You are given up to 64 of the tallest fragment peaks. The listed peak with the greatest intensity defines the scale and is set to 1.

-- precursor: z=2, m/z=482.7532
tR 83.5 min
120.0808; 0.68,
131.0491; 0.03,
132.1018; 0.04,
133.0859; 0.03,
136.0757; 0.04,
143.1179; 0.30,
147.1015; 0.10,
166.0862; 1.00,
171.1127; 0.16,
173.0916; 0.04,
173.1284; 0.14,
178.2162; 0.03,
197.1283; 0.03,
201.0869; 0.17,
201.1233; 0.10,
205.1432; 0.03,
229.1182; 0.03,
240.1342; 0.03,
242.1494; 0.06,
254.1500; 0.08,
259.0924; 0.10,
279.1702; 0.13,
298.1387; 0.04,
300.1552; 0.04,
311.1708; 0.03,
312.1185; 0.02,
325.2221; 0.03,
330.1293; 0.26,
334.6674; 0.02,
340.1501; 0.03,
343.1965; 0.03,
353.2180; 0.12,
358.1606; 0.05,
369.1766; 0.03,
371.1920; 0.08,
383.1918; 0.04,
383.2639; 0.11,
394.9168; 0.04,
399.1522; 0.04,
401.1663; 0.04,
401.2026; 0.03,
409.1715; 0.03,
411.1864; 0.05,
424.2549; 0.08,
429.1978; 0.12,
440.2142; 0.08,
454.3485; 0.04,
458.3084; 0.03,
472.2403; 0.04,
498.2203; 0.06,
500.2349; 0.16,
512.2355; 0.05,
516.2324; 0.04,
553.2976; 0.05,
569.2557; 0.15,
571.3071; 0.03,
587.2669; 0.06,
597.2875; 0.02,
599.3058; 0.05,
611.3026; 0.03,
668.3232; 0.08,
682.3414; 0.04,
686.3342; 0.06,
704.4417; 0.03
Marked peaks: 166.0862 -> y1 +F; 279.1702 -> y2 +L; 171.1127 -> b2 +AV; 242.1494 -> b3 +A; 371.1920 -> b4 +E; 500.2349 -> b5 +E; 599.3058 -> b6 +V; 686.3342 -> b7 +S; 668.3232 -> b7-H2O; 143.1179 -> a2; 343.1965 -> a4; 472.2403 -> a5; 571.3071 -> a6; 173.0916 -> internal-AE-CO; 173.1284 -> internal-SL-CO; 201.0869 -> internal-AE; 201.1233 -> internal-SL; 229.1182 -> internal-EV; 259.0924 -> internal-EE; 300.1552 -> internal-VAE; 312.1185 -> internal-AEE-H2O; 330.1293 -> internal-AEE; 340.1501 -> internal-EEV-H2O; 358.1606 -> internal-EEV; 429.1978 -> internal-VAEE; 120.0808 -> immonium F
ID: AVAEEVSLF
P(correct): 0.80
Lower-ranked matches: VAEEVSALF (0.15)
Different peptides fit this precursor.
Neutral mass: 963.492 Da

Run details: Organism(s): Homo sapiens. Experimental condition: extract: HLA-I bound peptides (immunoprecipitation). No protease was used to prepare these peptides. Tandem mass spectra were obtained on Orbitrap Fusion Lumos by means of HCD fragmentation.